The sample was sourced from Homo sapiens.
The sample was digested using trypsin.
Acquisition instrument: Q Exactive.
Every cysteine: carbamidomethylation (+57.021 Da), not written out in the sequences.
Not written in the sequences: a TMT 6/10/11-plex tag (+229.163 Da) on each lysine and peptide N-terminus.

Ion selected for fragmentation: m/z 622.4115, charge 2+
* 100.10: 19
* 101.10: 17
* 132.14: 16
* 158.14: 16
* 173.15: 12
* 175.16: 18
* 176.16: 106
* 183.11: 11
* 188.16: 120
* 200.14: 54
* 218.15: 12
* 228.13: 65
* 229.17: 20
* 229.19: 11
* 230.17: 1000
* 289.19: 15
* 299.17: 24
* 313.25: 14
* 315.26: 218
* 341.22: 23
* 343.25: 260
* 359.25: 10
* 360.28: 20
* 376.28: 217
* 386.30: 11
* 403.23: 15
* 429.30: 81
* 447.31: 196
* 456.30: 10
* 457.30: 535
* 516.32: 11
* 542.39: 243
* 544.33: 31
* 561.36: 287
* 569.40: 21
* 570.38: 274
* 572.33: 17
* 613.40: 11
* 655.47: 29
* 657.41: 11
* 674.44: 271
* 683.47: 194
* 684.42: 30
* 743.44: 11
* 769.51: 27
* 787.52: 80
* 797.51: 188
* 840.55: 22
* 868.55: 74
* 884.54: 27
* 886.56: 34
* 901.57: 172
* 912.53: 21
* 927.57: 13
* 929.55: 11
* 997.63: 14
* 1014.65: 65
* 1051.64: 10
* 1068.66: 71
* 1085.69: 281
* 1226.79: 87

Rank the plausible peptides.
LNILNAK [99%]

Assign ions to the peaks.
mz,ion
200.14,int NI-CO
228.13,int NI
230.17,cleaved tag
299.17,int LNA
315.26,a1+
341.22,int NIL
343.25,b1+
359.25,y1-NH3+
376.28,y1+
429.30,a2+
447.31,y2+
457.30,b2+
542.39,a3+
544.33,y3-NH3+
561.36,y3+
570.38,b3+
613.40,p-H2O++
655.47,a4+
657.41,y4-NH3+
674.44,y4+
683.47,b4+
769.51,a5+
787.52,y5+
797.51,b5+
840.55,a6+
868.55,b6+
884.54,y6-NH3+
901.57,y6+

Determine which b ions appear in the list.
b1, b2, b3, b4, b5 and b6.

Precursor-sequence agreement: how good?
By calculation the m/z is 622.4106, which means an error of +1.5 ppm.

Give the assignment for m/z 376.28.
Ion y1+ is the peak at m/z 376.28: the last residue (K), charge 1+.